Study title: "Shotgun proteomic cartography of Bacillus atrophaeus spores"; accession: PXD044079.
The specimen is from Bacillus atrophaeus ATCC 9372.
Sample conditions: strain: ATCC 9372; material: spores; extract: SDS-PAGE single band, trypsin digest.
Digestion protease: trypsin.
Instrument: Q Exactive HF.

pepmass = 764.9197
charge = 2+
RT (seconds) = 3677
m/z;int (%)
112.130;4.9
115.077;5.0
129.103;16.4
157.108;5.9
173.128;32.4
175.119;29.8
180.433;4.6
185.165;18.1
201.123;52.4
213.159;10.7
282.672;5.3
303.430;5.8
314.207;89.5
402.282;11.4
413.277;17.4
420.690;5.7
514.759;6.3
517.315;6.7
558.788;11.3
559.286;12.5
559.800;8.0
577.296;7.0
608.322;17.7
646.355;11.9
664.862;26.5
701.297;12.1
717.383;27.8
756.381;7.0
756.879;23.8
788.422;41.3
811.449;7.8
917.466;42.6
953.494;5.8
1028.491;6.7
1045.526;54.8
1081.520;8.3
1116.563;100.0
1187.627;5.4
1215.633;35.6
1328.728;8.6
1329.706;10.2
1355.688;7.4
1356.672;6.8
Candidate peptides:
1. SILVAQEAAEDVKR 0.99
Modifications: none
Molecular formula: C65H113N19O23
Theoretical neutral mass: 1527.8257 Da
Mass error: -0.5 ppm
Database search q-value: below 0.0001
Taxon: Bacillus atrophaeus
Residues the ladder does not order: S1-I2, V12-K13
Matched peaks: 157.11 (y1-H2O), 173.13 (a2), 175.12 (y1), 185.17 (int LV-CO), 201.12 (b2), 213.16 (int LV), 314.21 (b3), 402.28 (y3), 413.28 (b4), 514.76 (y9-NH3++), 517.32 (y4), 558.79 (y10++), 559.29 (y10++ iso1), 608.32 (y11++), 646.36 (y5), 664.86 (y12++), 717.38 (y6), 788.42 (y7), 917.47 (y8), 1028.49 (y9-NH3), 1045.53 (y9), 1116.56 (y10), 1215.63 (y11), 1328.73 (y12)